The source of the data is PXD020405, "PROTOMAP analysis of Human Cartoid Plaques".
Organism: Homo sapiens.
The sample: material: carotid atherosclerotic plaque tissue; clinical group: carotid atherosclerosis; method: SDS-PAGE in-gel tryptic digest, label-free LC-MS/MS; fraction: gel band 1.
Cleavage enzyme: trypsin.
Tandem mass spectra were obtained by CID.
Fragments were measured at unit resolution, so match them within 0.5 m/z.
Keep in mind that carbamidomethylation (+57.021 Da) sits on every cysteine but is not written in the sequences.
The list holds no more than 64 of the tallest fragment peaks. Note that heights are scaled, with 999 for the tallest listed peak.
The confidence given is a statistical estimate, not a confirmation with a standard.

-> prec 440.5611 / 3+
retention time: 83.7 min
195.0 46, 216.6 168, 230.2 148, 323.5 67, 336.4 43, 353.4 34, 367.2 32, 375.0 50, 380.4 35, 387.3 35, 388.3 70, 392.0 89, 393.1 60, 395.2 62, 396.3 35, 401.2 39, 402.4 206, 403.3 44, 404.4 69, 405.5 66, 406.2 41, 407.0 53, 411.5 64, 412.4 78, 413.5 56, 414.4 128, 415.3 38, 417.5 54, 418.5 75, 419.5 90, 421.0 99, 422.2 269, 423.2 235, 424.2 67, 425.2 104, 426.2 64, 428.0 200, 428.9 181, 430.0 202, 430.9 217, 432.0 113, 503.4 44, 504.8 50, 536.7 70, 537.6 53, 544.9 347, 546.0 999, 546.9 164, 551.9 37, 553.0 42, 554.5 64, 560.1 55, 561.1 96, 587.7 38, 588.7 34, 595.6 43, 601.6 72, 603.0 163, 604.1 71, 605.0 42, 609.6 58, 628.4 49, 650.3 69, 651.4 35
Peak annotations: 546.0 y(8)(2+), 544.9 b(4), 216.6 y(3)(2+) or b(3)(2+)
Candidates:
#1 TQW(+15.99)IEVDTRR (prob. 70%)
#2 something else (prob. 30%)
Measured neutral mass: 1318.661 Da